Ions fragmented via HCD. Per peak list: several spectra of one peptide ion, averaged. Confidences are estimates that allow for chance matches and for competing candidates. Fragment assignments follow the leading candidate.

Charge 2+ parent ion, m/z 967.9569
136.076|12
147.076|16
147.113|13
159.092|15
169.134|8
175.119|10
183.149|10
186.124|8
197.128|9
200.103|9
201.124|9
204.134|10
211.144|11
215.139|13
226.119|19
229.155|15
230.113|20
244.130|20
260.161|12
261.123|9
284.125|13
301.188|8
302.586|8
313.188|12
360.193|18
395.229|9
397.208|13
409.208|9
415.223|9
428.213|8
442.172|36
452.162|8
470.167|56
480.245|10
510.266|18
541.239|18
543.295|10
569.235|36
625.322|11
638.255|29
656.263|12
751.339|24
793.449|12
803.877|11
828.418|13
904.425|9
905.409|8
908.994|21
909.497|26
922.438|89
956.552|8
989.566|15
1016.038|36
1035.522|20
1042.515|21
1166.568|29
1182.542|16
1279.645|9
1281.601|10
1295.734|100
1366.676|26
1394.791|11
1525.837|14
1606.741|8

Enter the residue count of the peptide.
Residues: 17.

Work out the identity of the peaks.
147.113 y1, 510.266 y4, 922.438 y8, 1035.522 y9, 1166.568 y10, 1279.645 y11, 1366.676 y12, 470.167 b4, 569.235 b5, 656.263 b6, 904.425 y8-H2O, 905.409 y8-NH3, 638.255 b6-H2O, 751.339 b7-H2O, 442.172 a4, 541.239 a5, 159.092 W immonium

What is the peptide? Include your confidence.
Q[-17.0265]GDWVSIMIPNSNPEHK
Probability: 0.99

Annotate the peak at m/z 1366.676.
Assignment for m/z 1366.676: y12, i.e. the last 12 residues (SIMIPNSNPEHK), charge 1+.

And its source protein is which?
Lipoprotein-releasing system transmembrane protein LolE (lolE, P75958), residues 162 to 178.